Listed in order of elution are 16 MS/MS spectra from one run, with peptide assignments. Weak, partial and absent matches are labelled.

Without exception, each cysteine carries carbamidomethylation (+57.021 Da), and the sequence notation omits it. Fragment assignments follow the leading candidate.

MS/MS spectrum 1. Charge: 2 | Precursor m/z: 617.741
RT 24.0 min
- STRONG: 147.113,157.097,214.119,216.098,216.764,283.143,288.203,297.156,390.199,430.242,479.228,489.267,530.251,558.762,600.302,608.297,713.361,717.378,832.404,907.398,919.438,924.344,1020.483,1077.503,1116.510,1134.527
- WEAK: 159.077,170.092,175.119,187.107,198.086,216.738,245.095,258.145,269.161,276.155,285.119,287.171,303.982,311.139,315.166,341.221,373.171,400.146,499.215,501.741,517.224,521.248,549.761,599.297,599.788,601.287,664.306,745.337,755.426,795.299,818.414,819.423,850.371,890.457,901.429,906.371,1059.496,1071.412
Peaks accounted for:
ion	m/z
y1	147.113
y7	795.299
y8	924.344
y9	1071.412
b2	311.139
a2	283.143
Putative IDs:
1. YFEEDSDSDK | 0.90
Intensity explained: 7%
Protein match: RING-type E3 ubiquitin transferase (PJA1, Q0V7P2)
Residues: 305-314
Likely interfering peptide: VGGTSDVEVNEK (2+), giving b2 157.097, b3 214.119, y2 276.155, b4 315.166, y3 390.199, y4 489.267, b6 517.224, y6 717.378, b8 745.337, y7 832.404, y8 919.438, y9 1020.483, y10 1077.503, y11 1134.527

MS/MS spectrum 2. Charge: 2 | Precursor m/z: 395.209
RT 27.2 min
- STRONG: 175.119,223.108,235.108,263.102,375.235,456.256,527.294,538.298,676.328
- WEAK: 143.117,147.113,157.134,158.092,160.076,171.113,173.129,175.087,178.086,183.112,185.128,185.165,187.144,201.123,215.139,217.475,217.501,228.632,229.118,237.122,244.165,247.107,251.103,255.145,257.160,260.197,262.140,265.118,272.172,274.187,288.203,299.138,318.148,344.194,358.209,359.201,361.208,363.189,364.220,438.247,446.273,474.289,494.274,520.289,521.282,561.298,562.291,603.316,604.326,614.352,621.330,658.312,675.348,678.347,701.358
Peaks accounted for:
ion	m/z
y1	175.119
y2	288.203
y4	446.273
y5	561.298
y6	676.328
b2	229.118
y1-NH3	158.092
y6-H2O	658.312
a2	201.123
Putative IDs:
1. LDDSALR | 0.80
2. LDDASLR | 0.10

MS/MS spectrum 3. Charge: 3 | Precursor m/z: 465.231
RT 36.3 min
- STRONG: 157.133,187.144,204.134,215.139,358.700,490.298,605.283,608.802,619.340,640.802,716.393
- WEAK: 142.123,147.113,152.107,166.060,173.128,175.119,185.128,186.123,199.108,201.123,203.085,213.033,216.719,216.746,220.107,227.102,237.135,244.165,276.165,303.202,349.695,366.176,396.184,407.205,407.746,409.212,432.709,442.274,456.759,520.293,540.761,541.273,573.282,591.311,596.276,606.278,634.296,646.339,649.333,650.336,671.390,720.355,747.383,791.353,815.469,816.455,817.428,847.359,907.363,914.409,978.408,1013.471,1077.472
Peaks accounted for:
ion	m/z
y1	147.113
y2	204.134
y3	303.202
y3++	152.107
y9++	540.761
y10++	605.283
y11++	640.802
b2	185.128
b7	847.359
y2-H2O	186.123
y10-CH4SO++	573.282
y10-H2O++	596.276
y11-CH4SO++	608.802
a2	157.133
Putative IDs:
1. LAEM(ox)DRDLMVGK | 0.85
2. LAEMDRDLM(ox)VGK | 0.15
Intensity explained: 26%
Protein match: Protein LZIC (LZIC, Q3SZ96)
Residues: 107-118

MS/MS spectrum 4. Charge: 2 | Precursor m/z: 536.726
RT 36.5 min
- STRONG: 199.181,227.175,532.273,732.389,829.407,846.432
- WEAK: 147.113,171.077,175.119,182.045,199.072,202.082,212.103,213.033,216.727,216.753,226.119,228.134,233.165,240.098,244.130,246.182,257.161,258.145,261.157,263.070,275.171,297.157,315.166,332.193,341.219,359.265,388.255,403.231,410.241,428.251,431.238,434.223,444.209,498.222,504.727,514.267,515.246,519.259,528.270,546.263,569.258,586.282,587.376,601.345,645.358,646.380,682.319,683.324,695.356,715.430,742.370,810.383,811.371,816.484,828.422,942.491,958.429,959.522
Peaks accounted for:
ion	m/z
y1	147.113
y2	275.171
y3	388.255
y5	695.356
y6	810.383
b2	263.070
y2-H2O	257.161
y2-NH3	258.145
b2-CH4SO	199.072
p-CH4SO++	504.727
Putative IDs:
1. DM(ox)DCFLQK | 0.90
Intensity explained: 10%
Protein match: Phosphomannomutase 2 (PMM2, Q3SZJ9)
Residues: 27-34
Likely interfering peptide: LINSLEAANK (2+), giving b2 227.175, y2 261.157, y3 332.193, b3 341.219, y4 403.231, b4 428.251, y5 532.273, y6 645.358, y7 732.389, y8 846.432, y9 959.522

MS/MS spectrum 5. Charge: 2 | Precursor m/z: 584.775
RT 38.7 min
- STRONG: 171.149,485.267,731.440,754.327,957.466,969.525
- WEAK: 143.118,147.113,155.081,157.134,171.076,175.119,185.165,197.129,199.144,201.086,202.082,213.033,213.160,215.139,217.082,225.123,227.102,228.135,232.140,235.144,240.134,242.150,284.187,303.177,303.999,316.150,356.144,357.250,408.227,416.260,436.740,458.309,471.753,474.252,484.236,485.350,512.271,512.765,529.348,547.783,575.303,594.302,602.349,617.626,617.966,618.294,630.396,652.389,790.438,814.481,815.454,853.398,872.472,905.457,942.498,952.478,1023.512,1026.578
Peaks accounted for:
ion	m/z
y1	175.119
y5	594.302
y6	754.327
y7	853.398
y8	952.478
b2	217.082
b3	316.150
Putative IDs:
1. TDVVCGFQSR | 0.90
Intensity explained: 12%
Protein match: Tumor necrosis factor receptor superfamily member 5 (CD40, Q28203)
Residues: 182-191
Likely interfering peptide: DSSM(ox)TTLLAGR (2+), giving y2 232.140, y3 303.177, y4 416.260, y5 529.348, y6 630.396, y7 731.440

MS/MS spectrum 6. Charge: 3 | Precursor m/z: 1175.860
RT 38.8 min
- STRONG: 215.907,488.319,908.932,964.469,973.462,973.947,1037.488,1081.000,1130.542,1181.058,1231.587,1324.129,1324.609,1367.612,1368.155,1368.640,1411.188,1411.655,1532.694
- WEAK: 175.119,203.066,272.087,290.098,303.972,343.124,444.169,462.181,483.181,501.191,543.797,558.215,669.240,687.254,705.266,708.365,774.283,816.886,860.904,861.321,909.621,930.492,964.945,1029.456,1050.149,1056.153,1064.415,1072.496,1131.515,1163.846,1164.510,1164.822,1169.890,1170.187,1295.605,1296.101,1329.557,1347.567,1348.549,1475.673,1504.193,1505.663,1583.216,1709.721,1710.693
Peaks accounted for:
ion	m/z
y1	175.119
y4	488.319
y8	930.492
y9++	543.797
y12++	708.365
y14++	816.886
y16++	908.932
y17++	973.462
y18++	1037.488
y19++	1081.000
y20++	1130.542
y21++	1181.058
y22++	1231.587
y23++	1295.605
y24++	1324.129
y27++	1475.673
y28++	1504.193
y29++	1532.694
y30++	1583.216
b2	203.066
b3	290.098
b5	462.181
b8	705.266
b12	1064.415
b18	1709.721
y17-NH3++	964.945
y19-NH3++	1072.496
b3-H2O	272.087
b4-H2O	343.124
b5-H2O	444.169
b6-H2O	501.191
b7-H2O	558.215
b8-H2O	687.254
b9-H2O	774.283
b10-H2O	861.321
b15-H2O	1347.567
b15-NH3	1348.549
p-NH3+++	1170.187
y23++ iso1	1296.101
Putative IDs:
1. SDSATGGESSGQTTVSQEPSGCSNQRPTEDLTVR | 0.99
Intensity explained: 62%
Protein match: UBX domain-containing protein 4 (UBXN4, Q3ZBU9)
Residues: 165-198

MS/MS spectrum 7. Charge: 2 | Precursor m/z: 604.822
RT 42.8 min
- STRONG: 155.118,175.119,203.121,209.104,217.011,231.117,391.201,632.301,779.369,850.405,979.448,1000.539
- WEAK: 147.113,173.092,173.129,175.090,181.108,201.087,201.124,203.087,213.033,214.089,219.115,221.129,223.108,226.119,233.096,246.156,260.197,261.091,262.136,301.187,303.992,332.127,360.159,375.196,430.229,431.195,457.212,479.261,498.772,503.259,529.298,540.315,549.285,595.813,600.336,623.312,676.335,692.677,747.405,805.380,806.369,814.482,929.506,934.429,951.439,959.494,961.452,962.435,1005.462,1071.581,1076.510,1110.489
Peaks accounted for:
ion	m/z
y1	175.119
y2	246.156
y3	375.196
y7	814.482
y8	929.506
y9	1000.539
y10	1071.581
b2	209.104
a2	181.108
p-H2O++	595.813
Putative IDs:
1. HAADINVLEAR | 0.99
Intensity explained: 16%
Protein match: Pericentrin (PCNT, E1BKZ0)
Residues: 806-816
Likely interfering peptide: VMEAFEQAER (2+), giving b2 231.117, b3 360.159, b4 431.195, y4 503.259, y5 632.301, y6 779.369, y7 850.405, y8 979.448, y9 1110.489

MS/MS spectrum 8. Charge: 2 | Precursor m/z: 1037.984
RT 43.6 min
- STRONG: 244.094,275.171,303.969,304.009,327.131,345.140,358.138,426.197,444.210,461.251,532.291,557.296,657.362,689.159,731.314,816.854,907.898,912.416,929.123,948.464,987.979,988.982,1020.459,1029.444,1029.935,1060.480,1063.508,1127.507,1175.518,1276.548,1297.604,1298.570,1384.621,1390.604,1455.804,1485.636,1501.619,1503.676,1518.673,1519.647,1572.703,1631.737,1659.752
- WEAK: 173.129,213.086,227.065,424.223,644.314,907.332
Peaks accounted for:
ion	m/z
y3	424.223
y10	1127.507
y12	1297.604
y13	1384.621
y15	1572.703
y16	1659.752
b11	948.464
y10-CH4SO	1063.508
y18-NH3++	907.898
b15-H2O	1390.604
Putative IDs:
1. GVSATSSTSGLPDM(ox)TGSVYNK | 0.90
Intensity explained: 21%
Protein match: Ubiquitin associated protein 2 (UBAP2, E1BA82)
Residues: 1020-1040

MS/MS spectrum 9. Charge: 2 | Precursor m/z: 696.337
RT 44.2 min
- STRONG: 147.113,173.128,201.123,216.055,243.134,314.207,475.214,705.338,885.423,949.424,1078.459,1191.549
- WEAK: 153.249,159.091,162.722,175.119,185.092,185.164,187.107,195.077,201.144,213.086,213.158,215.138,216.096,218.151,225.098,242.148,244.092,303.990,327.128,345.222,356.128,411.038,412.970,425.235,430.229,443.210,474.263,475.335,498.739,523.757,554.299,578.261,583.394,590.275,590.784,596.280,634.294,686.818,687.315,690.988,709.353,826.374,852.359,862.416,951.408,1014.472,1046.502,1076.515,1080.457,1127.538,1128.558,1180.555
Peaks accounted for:
ion	m/z
y1	175.119
y3	345.222
y4	474.263
y5	634.294
y6	705.338
y7	852.359
y8	949.424
y8++	475.214
y9	1078.459
y10	1191.549
y10++	596.280
b2	201.123
b3	314.207
y6-H2O	687.315
y8-CH4SO	885.423
y9-CH4SO	1014.472
b4-H2O	425.235
a2	173.128
VI-CO internal	185.164
VI internal	213.158
IE-CO internal	215.138
IE internal	243.134
Putative IDs:
1. TVIEPM(ox)ACEGLR | 0.99
Intensity explained: 65%
Protein match: Plasma membrane calcium-transporting ATPase 4 (ATP2B4, D3K0R6)
Residues: 625-636

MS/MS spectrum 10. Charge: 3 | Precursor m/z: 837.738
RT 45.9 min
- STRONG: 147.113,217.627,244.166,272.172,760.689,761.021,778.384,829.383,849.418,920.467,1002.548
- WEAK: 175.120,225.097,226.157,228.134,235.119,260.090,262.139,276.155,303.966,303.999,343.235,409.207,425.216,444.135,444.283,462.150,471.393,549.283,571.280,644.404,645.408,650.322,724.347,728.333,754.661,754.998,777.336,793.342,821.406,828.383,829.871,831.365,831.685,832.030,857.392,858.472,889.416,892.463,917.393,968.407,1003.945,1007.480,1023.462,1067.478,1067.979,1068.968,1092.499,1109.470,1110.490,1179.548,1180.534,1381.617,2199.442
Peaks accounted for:
ion	m/z
y1	147.113
y2	244.166
y3	343.235
y4	444.283
y6	644.404
y10	1002.548
y14++	724.347
b4	549.283
b5	650.322
b6	778.384
b7	849.418
b7++	425.216
b8	920.467
b9	1007.480
b11	1179.548
b13	1381.617
y2-H2O	226.157
a8	892.463
SGD internal	260.090
Putative IDs:
1. RQTYTQAASGDSDQGSDVSLTVPK | 0.99
Intensity explained: 32%

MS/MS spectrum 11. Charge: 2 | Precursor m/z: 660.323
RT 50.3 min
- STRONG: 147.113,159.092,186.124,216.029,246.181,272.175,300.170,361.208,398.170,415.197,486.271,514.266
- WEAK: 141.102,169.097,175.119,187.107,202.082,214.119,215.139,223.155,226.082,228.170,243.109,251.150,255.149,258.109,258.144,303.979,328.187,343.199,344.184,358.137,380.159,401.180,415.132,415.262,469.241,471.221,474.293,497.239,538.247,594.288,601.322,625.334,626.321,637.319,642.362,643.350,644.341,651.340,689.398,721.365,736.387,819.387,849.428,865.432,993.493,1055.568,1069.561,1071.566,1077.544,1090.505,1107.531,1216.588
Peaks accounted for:
ion	m/z
y1	147.113
y6	689.398
y7	849.428
y9	1077.544
b2	243.109
b3	358.137
b4	471.221
y2-NH3	258.144
b2-NH3	226.082
Putative IDs:
1. NQDLCPVAFQK | 0.90
Intensity explained: 8%
Protein match: Plexin-C1 (PLXNC1, A0A3Q1LTZ7)
Residues: 633-643

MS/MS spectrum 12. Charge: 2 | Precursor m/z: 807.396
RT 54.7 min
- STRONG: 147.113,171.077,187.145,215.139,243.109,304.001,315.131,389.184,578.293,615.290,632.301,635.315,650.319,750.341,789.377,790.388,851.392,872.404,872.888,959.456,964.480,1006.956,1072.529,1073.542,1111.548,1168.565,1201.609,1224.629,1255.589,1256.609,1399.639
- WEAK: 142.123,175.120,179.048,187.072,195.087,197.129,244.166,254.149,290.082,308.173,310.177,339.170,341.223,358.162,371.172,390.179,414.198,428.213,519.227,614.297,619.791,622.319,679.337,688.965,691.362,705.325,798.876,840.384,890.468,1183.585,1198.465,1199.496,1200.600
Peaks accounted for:
ion	m/z
y1	147.113
y2	310.177
y5	578.293
y6	635.315
y7	750.341
y8	851.392
y9	964.480
y10	1111.548
y11	1168.565
y12	1255.589
y14	1399.639
b2	215.139
b7	650.319
y12-NH3++	619.791
b2-H2O	197.129
b3-H2O	254.149
b5-H2O	428.213
b7-H2O	632.301
a2	187.145
a3	244.166
a7	622.319
p-NH3++	798.876
Putative IDs:
1. LTGSSGFITDGPGNYK | 0.99
Intensity explained: 48%
Protein match: Attractin (ATRN, A0AAA9TUV1)
Residues: 280-295

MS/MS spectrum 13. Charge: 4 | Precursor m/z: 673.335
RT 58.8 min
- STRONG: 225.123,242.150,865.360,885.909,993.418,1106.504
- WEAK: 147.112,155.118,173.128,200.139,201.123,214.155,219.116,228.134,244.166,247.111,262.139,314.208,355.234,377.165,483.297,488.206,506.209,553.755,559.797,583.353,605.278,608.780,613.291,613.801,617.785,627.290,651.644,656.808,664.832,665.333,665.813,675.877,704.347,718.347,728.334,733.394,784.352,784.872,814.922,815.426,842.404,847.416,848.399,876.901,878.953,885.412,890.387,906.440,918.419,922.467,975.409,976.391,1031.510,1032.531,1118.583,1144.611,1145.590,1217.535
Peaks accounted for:
ion	m/z
y1	147.112
y5	583.353
y13++	675.877
y14++	733.394
y15++	814.922
y17++	878.953
y18++	922.467
b6	718.347
y15++ iso1	815.426
Putative IDs:
1. IFRDGEESGAYDGPRTADGIVSHLK | 0.90
Intensity explained: 7%
Protein match: Protein disulfide-isomerase A3 (PDIA3, P38657)
Residues: 105-129

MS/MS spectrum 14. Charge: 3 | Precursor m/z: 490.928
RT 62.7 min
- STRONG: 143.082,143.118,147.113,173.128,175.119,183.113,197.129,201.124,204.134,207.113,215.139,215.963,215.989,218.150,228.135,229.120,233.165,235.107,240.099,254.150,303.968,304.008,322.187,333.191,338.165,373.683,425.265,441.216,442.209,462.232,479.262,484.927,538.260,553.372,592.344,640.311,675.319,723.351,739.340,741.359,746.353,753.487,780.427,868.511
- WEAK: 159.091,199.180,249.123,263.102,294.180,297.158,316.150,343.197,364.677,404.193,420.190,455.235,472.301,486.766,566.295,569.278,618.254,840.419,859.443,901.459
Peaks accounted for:
ion	m/z
y1	175.119
y2	322.187
y4	538.260
y5	675.319
y5++	338.165
y6	746.353
y6++	373.683
y7	859.443
y8++	486.766
y3-NH3	420.190
y6-H2O++	364.677
b2-NH3	240.099
b10-H2O++	566.295
p-H2O+++	484.927
Putative IDs:
1. QQELLLAHTDFR | 0.99
Intensity explained: 19%
Protein match: RING-type E3 ubiquitin transferase (ZNF598, E1B928)
Residues: 825-836

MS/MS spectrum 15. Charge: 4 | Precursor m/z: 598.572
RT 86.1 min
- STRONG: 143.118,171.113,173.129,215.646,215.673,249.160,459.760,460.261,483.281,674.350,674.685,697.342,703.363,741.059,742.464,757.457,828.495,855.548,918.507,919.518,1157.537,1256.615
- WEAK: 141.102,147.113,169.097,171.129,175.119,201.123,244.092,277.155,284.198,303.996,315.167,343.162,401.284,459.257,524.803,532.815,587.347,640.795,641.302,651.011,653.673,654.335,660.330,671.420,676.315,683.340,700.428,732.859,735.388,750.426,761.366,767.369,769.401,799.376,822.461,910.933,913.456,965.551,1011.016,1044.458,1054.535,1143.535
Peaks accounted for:
ion	m/z
y1	175.119
y3	401.284
y5	587.347
y6	700.428
y7	757.457
y8	828.495
y9	965.551
y9++	483.281
y10++	532.815
y18++	1011.016
y18+++	674.350
y19++	1054.535
y19+++	703.363
y20+++	741.059
b2	171.113
b3	284.198
a2	143.118
LS-CO internal	173.129
LS internal	201.123
y18+++ iso1	674.685
Putative IDs:
1. AVLSAEQLRDDEVHAGLGELLR | 0.99
Intensity explained: 50%
Protein match: Serpin H1 (SERPINH1, Q2KJH6)
Residues: 95-116

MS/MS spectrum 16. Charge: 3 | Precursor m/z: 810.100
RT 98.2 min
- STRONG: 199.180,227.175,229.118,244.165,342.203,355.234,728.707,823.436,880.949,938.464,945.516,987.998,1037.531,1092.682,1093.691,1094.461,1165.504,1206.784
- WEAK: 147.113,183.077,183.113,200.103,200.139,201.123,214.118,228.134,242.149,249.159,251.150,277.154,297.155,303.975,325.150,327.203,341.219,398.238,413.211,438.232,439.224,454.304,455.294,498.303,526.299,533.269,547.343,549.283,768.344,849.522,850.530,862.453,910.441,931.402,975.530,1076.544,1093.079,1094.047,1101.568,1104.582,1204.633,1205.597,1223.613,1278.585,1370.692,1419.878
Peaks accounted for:
ion	m/z
y4	533.269
y14++	823.436
y15++	880.949
y16++	938.464
y17++	987.998
y18++	1037.531
y19++	1101.568
b2	227.175
b3	355.234
b4	454.304
a2	199.180
PQA internal	297.155
QVV internal	327.203
LQV internal	341.219
Putative IDs:
1. LLQVVDDPQALATFLRDEQTR | 0.90
Intensity explained: 39%
Protein match: Glutamate-rich WD repeat-containing protein 1 (GRWD1, Q1JQD2)
Residues: 183-203
Likely interfering peptide: DLLIAYYDVDYEK (2+), giving y1 147.113, b2 229.118, b3 342.203, y6 768.344, y7 931.402, y8 1094.461, y9 1165.504, y10 1278.585

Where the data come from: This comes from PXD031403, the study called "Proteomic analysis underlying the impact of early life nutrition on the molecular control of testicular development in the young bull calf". This sample is of Bos taurus origin. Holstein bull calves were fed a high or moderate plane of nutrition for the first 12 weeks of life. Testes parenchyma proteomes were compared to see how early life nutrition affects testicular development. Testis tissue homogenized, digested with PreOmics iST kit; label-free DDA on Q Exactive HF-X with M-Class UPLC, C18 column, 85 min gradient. Sample details: material: testes parenchyma. Digestion enzyme: trypsin. Fragmented using HCD.